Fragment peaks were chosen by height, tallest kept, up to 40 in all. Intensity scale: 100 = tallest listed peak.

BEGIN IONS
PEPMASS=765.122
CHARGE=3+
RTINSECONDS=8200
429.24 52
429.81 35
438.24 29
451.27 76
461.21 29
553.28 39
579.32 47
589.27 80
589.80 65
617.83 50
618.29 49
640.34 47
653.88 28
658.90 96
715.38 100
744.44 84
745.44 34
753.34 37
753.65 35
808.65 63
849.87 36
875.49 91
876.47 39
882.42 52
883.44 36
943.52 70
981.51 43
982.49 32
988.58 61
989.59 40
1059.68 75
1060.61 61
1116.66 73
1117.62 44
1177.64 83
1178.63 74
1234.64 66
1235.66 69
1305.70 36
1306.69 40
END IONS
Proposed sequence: (+304.21)-GVLSTLIAGPVVEISHQLR
Chance of being right: 99%
Modifications: a TMTpro tag on the N-terminus; Calculated monoisotopic mass: 2292.3490 Da; Matched intensity: 61%; Cleavages seen: 10 of 18; Protein: Condensin-2 complex subunit G2 (NCAPG2, Q86XI2); Protein positions: 1006-1024
Ions assigned:
ion	m/z
b6	875.49
b5-18	744.44
y10	1177.64
y10^2	589.27
b8	1059.68
y10 isotope	1178.63
b9	1116.66
y11	1234.64
b7	988.58
b8 isotope	1060.61
y7	882.42
y11^2	617.83
y5	640.34
b9 isotope	1117.62
y8	981.51
b7 isotope	989.59
b6 isotope	876.47
y4	553.28
y6	753.34
y7 isotope	883.44
y12	1305.70
b5-18 isotope	745.44
y8 isotope	982.49
b2	461.21
b6^2	438.24

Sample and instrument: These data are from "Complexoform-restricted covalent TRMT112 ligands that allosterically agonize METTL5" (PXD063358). The sample was obtained from Homo sapiens. Conditions of this sample: strain: Ramos; material: cells; extract: streptavidin enrichment of probe-labelled proteins (protein-directed ABPP); method: TMT multiplex, MS3, Orbitrap; multiplexed conditions: DMSO or competitors FWG-1A, FWG-1B, FWG-2A, FWG-2B (50 µM, 3 h) followed by alkyne probes FWG-3A, FWG-3B, FWG-4A, FWG-4B (10 µM, 1 h); fraction: 10. Proteolytic enzyme: trypsin. The fragments were produced by CID. Fragment m/z values are accurate only to about 0.5.